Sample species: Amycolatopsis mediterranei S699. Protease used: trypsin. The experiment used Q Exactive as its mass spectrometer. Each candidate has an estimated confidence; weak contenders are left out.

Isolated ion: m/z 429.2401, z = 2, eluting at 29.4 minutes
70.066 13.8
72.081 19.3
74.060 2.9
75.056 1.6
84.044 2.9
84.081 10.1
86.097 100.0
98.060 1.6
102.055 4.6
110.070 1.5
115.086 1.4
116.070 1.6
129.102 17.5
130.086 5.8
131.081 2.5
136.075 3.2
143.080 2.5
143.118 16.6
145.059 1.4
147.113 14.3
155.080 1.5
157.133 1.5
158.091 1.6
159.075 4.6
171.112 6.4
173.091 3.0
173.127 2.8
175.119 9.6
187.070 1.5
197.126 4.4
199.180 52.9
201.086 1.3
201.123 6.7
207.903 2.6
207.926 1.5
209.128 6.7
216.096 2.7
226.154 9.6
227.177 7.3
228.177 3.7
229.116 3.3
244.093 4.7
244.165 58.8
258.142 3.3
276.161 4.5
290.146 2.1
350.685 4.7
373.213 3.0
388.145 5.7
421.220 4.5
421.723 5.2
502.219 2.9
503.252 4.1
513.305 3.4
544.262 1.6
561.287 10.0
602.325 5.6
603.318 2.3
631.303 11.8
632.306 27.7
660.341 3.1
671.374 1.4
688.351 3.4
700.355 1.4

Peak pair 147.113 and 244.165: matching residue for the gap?
Delta = 97.052; match: proline (P) (residue mass 97.053).

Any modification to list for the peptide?
None to report.

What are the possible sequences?
LISGAGDPK 0.95

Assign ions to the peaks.
70.066: imm. P, 84.081: imm. K-17, 86.097: imm. L/I, 129.102: y1-18, 130.086: y1-17, 145.059: SG internal, 147.113: y1, 173.127: IS-28 internal, 199.180: a2, 201.123: IS internal, 216.096: SGA internal, 226.154: y2-18, 227.177: b2, 244.093: AGD internal, 244.165: y2, 258.142: ISG internal, 631.303: y7

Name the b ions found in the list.
b2.